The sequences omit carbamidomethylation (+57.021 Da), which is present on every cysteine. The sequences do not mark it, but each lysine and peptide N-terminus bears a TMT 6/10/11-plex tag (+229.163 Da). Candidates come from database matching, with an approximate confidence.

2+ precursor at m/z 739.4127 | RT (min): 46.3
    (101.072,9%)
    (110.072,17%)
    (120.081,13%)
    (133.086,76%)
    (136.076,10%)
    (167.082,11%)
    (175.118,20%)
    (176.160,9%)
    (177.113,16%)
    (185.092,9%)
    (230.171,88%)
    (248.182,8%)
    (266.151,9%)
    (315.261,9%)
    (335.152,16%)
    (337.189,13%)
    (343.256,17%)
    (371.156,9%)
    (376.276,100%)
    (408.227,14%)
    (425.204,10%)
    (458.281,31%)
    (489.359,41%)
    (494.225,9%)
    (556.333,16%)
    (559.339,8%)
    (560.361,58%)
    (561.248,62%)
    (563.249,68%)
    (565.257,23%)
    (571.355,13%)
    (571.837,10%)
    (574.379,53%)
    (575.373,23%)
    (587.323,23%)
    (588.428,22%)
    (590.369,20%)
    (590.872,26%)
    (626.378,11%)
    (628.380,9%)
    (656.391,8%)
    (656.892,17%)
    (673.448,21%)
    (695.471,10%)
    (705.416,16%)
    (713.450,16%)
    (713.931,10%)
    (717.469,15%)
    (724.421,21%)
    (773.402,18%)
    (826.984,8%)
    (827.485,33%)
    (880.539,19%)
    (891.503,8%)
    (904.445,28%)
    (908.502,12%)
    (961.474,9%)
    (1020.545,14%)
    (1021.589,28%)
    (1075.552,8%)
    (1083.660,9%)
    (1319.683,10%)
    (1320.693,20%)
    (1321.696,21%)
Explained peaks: y1 (376.28) | y3 (574.38) | y4 (705.42) | y5 (891.50) | y6 (1020.55) | b1 (343.26) | b2 (458.28) | b3 (587.32) | b4 (773.40) | b5 (904.45) | a1 (315.26) | cleaved tag (230.17)
ID: LDEWMPTK (99%)
PTMs: only the fixed ones; Chemical formula: C62[13C]8H110N12[15N]2O18S; Monoisotopic mass: 1476.8052 Da; Backbone bonds with an ion: 6 of 7; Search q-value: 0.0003; Taxon: Rattus norvegicus; Observed mass: 1476.811 Da

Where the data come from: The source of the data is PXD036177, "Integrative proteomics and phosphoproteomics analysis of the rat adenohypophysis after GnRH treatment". The sample is from Rattus norvegicus. The sample: material: adenohypophysis; multiplexed conditions: negative control and GnRH (gonadorelin) treated. enzyme=trypsin. Fragment spectra were generated by HCD and measured on Q Exactive HF.